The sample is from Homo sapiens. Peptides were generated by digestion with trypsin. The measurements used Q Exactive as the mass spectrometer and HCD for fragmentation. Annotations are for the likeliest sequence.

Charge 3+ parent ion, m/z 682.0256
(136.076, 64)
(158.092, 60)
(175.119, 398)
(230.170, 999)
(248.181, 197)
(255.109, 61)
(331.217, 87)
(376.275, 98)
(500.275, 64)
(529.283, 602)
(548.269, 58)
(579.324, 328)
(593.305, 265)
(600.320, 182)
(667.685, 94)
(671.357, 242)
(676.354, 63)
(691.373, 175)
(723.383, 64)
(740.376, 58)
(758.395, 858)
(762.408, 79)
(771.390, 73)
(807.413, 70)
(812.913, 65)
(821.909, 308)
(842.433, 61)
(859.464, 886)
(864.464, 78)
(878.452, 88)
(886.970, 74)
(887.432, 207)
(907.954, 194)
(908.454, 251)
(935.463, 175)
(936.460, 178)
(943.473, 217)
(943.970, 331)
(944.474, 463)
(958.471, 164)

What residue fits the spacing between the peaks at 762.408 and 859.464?
Peak-to-peak difference 97.056; matches proline (P), residue mass 97.053.

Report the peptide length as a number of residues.
18 amino acid residues.

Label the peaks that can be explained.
{"158.092": "y1-NH3", "175.119": "y1", "230.170": "cleaved tag", "529.283": "b3", "579.324": "y11^2", "593.305": "b10^2", "600.320": "b4", "671.357": "b5", "676.354": "p-NH3^3", "691.373": "y6", "740.376": "b6-H2O", "758.395": "b6", "762.408": "y7", "771.390": "b14^2", "812.913": "b15-H2O^2", "821.909": "b15^2", "842.433": "y8-NH3", "859.464": "y8", "878.452": "b16^2", "887.432": "b7", "958.471": "b8"}

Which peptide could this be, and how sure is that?
#1 (+229.16)-PSDAASEAARPATSTLNR | 0.99

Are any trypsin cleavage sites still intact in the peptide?
Count: 0.

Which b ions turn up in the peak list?
b3, b4, b5, b6, b7, b8, b10, b14, b15 and b16.

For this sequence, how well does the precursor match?
The theoretical value, m/z 682.0255, yields a relative error of +0.1 ppm.

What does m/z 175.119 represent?
The peak at m/z 175.119 comes from y1, that is, the last residue (R), charge 1+.